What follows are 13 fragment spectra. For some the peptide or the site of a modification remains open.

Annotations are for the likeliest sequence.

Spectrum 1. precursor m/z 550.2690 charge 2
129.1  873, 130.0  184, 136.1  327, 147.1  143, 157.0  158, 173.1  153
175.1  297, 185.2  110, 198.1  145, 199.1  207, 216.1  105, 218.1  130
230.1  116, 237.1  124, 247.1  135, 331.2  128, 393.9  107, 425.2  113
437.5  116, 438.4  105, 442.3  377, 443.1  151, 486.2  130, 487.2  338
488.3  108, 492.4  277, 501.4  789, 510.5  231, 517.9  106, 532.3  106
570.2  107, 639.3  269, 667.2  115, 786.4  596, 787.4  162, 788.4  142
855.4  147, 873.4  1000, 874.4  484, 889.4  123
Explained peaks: 175.1 [y1 +R], 442.3 [y4 +PGL], 570.2 [y5 +Q], 486.2 [y8²⁺ +SFS[+79.9663]], 216.1 [b2 +KS], 157.0 [y1-H2O], 425.2 [y4-NH3], 639.3 [y6-H3PO4], 786.4 [y7-H3PO4], 393.9 [y7-H3PO4²⁺], 873.4 [y8-H3PO4], 198.1 [b2-H2O], 199.1 [b2-NH3], 501.4 [p-H3PO4²⁺], 443.1 [y4 13C], 787.4 [y7-H3PO4 13C], 874.4 [y8-H3PO4 13C]
Hits:
- KSFS[+79.9663]QPGLR [0.99]
Protein's organism: Mus musculus | Residues the ladder does not order: F3-S4, P6-L8

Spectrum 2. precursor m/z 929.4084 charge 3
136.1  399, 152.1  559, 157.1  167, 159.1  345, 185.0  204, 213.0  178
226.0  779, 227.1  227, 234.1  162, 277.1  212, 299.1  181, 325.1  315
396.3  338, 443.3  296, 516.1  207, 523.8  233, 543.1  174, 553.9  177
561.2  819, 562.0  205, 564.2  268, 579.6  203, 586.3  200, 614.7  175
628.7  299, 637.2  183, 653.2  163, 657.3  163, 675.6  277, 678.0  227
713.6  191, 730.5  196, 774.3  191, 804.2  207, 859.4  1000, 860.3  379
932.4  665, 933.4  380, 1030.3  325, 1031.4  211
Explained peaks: nothing assigned
Hits: none found

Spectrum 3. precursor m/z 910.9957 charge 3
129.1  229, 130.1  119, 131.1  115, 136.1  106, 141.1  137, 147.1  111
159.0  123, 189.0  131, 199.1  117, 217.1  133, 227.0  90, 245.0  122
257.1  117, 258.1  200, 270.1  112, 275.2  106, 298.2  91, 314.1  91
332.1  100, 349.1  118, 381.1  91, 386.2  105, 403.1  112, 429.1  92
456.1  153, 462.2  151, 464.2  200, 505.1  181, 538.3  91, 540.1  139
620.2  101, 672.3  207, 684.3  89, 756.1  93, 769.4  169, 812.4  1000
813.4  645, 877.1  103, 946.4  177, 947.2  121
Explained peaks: nothing assigned
Hits: unknown

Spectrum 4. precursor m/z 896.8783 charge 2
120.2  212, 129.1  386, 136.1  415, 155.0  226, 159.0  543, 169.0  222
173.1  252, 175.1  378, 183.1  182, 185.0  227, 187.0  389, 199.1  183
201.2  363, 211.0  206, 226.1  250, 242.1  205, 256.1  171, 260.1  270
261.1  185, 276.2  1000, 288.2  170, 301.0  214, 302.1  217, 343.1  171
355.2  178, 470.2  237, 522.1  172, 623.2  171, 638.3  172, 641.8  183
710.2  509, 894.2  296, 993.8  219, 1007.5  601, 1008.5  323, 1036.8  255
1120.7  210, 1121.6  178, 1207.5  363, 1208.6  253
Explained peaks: 175.1 [y1 +R], 276.2 [y2 +T], 522.1 [y4 +MD], 623.2 [y5 +T], 710.2 [y6 +S], 201.2 [b2 +AE], 302.1 [b3 +T], 894.2 [y8-H3PO4], 1007.5 [y9-H3PO4], 1207.5 [y11-H3PO4], 183.1 [b2-H2O], 470.2 [b4-H2O], 173.1 [a2], 159.0 [Imm-W], 1008.5 [y9-H3PO4 13C], 1208.6 [y11-H3PO4 13C]
Hits:
- AETWSLLS[+79.9663]DSTMDTR [0.95]
Residues the ladder does not order: A1-E2, W4-D9, M12-D13

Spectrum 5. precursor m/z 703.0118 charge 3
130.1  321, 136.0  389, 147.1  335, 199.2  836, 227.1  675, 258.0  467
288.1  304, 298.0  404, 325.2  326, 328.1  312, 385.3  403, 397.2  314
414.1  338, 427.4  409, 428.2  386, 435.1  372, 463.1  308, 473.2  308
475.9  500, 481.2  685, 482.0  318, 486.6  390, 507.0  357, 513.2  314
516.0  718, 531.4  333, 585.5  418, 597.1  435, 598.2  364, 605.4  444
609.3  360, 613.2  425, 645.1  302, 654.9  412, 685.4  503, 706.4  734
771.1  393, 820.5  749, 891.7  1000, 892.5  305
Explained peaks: nothing assigned
Hits: no reliable match

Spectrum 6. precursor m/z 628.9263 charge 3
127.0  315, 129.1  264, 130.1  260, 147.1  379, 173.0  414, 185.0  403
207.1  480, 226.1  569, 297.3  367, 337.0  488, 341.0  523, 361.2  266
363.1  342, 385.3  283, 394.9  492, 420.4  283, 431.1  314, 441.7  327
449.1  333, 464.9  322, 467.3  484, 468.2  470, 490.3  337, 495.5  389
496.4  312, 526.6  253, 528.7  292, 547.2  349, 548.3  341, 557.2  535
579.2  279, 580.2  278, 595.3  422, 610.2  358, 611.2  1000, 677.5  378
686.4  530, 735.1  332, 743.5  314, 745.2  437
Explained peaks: 147.1 [y1 +K], 361.2 [y3 +TL], 490.3 [y4 +E], 547.2 [y5 +G], 528.7 [y14³⁺], 610.2 [y16³⁺ +DE], 173.0 [b2 +GD], 129.1 [y1-H2O]
Hits:
- GDEPQASGYHS[+79.9663]EGETLK [0.95]
Protein's organism: Mus musculus | Residues the ladder does not order: P4-E12, T15-L16

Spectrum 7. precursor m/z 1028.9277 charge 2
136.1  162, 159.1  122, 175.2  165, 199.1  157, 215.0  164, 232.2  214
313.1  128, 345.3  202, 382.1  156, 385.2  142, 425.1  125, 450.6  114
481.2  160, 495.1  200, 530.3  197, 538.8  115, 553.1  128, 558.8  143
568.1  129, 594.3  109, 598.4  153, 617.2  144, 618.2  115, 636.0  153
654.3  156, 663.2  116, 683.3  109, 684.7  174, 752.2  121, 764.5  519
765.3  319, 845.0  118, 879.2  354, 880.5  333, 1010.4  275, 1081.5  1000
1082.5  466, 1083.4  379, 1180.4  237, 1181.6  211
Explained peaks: 175.2 [y1 +R], 232.2 [y2 +G], 345.3 [y3 +I], 530.3 [y5 +GQ], 764.5 [y7 +FS], 1010.4 [y9 +MD], 1081.5 [y10 +A], 385.2 [b4-H3PO4], 765.3 [y7 13C], 1082.5 [y10 13C]
Hits:
- S[+79.9663]VSENS[+79.9663]LVAMDFSGQIGR [0.50]
- SVS[+79.9663]ENS[+79.9663]LVAMDFSGQIGR [0.40]
- S[+79.9663]VS[+79.9663]ENSLVAMDFSGQIGR [0.05]
The site of the modification is ambiguous.
Protein's organism: Mus musculus

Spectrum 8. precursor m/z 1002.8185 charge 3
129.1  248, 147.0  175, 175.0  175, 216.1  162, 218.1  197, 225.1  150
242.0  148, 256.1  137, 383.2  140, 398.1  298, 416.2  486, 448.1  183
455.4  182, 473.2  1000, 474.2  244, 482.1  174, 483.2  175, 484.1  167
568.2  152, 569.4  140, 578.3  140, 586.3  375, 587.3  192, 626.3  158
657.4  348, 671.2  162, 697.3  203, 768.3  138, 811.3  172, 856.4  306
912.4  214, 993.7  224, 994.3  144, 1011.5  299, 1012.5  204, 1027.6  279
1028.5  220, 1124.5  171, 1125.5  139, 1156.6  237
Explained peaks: nothing assigned
Hits: unidentified

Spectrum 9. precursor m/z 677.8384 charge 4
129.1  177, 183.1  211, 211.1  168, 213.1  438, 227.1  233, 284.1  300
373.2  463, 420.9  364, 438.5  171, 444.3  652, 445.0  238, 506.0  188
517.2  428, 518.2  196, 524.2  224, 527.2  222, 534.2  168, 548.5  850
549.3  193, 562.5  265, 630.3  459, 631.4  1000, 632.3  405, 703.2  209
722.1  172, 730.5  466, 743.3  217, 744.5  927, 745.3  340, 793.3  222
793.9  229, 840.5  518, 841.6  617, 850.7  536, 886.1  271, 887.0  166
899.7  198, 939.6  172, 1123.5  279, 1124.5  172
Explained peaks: nothing assigned
Hits: unassigned

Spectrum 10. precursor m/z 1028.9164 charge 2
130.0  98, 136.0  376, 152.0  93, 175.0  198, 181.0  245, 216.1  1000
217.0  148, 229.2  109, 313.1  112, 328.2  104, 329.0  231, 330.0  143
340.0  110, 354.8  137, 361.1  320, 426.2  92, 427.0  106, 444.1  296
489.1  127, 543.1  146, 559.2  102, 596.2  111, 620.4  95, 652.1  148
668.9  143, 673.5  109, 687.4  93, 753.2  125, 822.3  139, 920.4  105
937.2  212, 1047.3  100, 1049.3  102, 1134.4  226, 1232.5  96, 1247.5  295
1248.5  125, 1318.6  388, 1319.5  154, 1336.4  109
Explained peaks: 175.0 [y1 +R], 361.1 [y3 +GE], 489.1 [y4 +Q], 652.1 [y5 +Y], 753.2 [y6 +T], 920.4 [y7 +S[+79.9663]], 216.1 [b2 +SQ], 329.0 [b3 +I], 444.1 [b4 +D], 543.1 [b5 +V], 822.3 [y7-H3PO4], 937.2 [y8-H3PO4], 1232.5 [y10-H3PO4], 426.2 [b4-H2O], 427.0 [b4-NH3], 596.2 [b6-H2O], 136.0 [Imm-Y]
Hits:
- SQIDVALS[+79.9663]QDS[+79.9663]TYQGER [0.90]
- SQIDVALS[+79.9663]QDST[+79.9663]YQGER [0.10]
The site of the modification is ambiguous.
Protein's organism: Mus musculus | Residues the ladder does not order: S1-Q2, A6-D10, G15-E16

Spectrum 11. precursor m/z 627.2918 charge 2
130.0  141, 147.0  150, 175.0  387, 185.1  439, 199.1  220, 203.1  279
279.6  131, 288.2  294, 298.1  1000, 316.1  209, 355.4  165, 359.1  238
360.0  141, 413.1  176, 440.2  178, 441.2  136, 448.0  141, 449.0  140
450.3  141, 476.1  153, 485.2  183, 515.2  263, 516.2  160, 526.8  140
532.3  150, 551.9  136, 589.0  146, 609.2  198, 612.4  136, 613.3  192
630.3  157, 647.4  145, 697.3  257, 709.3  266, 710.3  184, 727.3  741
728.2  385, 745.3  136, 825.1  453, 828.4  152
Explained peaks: 359.1 [y3 +PSR], 613.3 [y5 +SS[+79.9663]], 825.1 [y7 +PD], 413.1 [y7²⁺], 203.1 [b2 +TT], 316.1 [b3 +L], 515.2 [y5-H3PO4], 630.3 [y6-H3PO4], 727.3 [y7-H3PO4], 185.1 [b2-H2O], 298.1 [b3-H2O], 288.2 [a3], 175.0 [y1 or a2]
Hits:
- TTLLPDSS[+79.9663]PSR [0.85]
- TTLLPDS[+79.9663]SPSR [0.10]
The site of the modification is ambiguous.
Protein's organism: Mus musculus | Residues the ladder does not order: P5-D6, S7-S8, P9-R11

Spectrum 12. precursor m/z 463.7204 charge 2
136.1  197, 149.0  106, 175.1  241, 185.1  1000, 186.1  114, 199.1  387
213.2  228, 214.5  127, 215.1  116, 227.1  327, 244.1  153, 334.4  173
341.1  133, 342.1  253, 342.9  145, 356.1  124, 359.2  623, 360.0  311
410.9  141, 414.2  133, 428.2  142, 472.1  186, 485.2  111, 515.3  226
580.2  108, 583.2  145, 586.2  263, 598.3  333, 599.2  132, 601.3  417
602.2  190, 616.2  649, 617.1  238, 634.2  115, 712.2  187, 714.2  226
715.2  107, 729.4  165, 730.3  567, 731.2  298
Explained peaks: 175.1 [y1 +R], 359.2 [y3 +PS], 714.2 [y6 +TSS[+79.9663]], 414.2 [y7²⁺ +L], 213.2 [b2 +VL], 244.1 [y2-H2O], 342.1 [y3-NH3], 428.2 [y4-H3PO4], 515.3 [y5-H3PO4], 616.2 [y6-H3PO4], 729.4 [y7-H3PO4], 185.1 [a2], 617.1 [y6-H3PO4 13C], 715.2 [y6 13C]
Hits:
- VLTSS[+79.9663]PSR [0.85]
- VLTS[+79.9663]SPSR [0.10]
- VLT[+79.9663]SSPSR [0.05]
The site of the modification is ambiguous.
Protein's organism: Mus musculus | Residues the ladder does not order: T3-S5, P6-S7

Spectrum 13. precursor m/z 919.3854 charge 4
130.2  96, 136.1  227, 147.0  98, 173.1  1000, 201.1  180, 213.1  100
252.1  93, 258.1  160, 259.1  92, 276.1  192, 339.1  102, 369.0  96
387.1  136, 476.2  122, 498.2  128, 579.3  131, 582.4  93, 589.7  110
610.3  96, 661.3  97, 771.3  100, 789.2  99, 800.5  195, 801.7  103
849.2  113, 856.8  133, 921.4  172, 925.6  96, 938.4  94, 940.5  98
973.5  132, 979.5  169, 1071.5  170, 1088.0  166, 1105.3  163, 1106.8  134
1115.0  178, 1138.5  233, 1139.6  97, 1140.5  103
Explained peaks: nothing assigned
Hits: no reliable match

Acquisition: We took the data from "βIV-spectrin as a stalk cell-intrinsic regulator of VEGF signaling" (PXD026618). Sample origin: Mus musculus. Instrument used: Orbitrap Fusion Lumos. Fragments were measured at unit resolution, so match them within 0.5 m/z.